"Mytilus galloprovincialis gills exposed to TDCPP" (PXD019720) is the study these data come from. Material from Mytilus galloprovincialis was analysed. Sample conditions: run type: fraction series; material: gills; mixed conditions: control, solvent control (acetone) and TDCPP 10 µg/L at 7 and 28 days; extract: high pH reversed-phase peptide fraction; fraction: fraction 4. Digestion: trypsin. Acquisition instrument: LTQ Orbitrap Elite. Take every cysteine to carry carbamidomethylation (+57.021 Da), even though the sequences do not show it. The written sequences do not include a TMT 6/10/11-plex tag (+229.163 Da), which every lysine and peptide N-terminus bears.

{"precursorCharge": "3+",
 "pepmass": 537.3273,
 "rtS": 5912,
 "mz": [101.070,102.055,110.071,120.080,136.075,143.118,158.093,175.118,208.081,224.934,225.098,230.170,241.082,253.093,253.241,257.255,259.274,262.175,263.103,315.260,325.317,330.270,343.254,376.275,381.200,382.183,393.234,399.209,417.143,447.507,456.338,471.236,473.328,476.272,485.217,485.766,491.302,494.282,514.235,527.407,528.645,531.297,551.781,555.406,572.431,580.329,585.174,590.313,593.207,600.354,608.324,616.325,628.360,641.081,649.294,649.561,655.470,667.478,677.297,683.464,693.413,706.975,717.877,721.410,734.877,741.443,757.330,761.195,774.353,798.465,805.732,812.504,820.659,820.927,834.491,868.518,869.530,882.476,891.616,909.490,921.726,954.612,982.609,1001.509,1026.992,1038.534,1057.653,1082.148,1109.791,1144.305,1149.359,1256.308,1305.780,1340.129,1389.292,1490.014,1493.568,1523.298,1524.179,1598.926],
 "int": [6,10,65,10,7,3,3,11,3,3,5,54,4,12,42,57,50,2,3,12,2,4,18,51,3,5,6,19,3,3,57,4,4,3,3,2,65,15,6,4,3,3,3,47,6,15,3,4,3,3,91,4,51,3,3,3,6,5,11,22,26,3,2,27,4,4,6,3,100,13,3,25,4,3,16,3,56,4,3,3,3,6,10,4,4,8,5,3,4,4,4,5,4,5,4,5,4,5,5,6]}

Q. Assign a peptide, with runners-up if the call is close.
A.
#1 LLVQEGIHDK	99%

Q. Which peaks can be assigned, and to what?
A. imm(Q) 101.07; imm(E) 102.06; imm(H) 110.07; cleaved tag 230.17; a1 315.26; b1 343.25; y1 376.28; b2 456.34; y2 491.30; a3 527.41; b3 555.41; y3 628.36; a4 655.47; b4 683.46; y4 741.44; y5 798.47; b5 812.50; b6 869.53; y6-H2O 909.49; a7 954.61; b7 982.61; y7-NH3 1038.53
Probable co-eluting peptide: YTNILPYDHSR, 3+, precursor 536.62. Ions: y1 175.12; y3 399.21; b2 494.28; y4 514.24; b3 608.32; y5 677.30; b4 721.41; y6 774.35; b5 834.49